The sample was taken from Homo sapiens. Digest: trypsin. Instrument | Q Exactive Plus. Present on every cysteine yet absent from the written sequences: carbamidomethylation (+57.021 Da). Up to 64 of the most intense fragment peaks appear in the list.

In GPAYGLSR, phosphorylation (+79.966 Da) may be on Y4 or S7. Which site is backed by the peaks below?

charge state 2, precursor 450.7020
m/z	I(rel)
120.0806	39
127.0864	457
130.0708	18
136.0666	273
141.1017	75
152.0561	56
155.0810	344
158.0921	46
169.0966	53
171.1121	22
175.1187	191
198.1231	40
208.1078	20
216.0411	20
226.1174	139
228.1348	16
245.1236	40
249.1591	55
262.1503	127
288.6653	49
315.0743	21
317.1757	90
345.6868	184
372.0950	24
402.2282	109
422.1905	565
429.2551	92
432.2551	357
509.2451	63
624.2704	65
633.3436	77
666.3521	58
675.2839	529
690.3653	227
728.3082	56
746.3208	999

Y4 is the modified position, so the peptide reads GPAY[Phospho]GLSR. A modification at Y4 accounts for y2 at 262.1503 and y4 at 432.2551, whereas one at S7 does not.

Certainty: 0.99
Matched peaks: 127.09 a2; 141.10 internal PA-CO; 155.08 b2; 158.09 y1-NH3; 169.10 internal PA; 171.11 internal GL; 175.12 y1; 198.12 a3; 208.11 b3-H2O; 216.04 Imm-Y(ph); 226.12 b3; 245.12 y2-NH3; 262.15 y2; 315.07 internal AY[Phospho]; 372.10 internal AY[Phospho]G; 422.19 y7(2+); 432.26 y4; 675.28 y5; 728.31 y6-H2O; 746.32 y6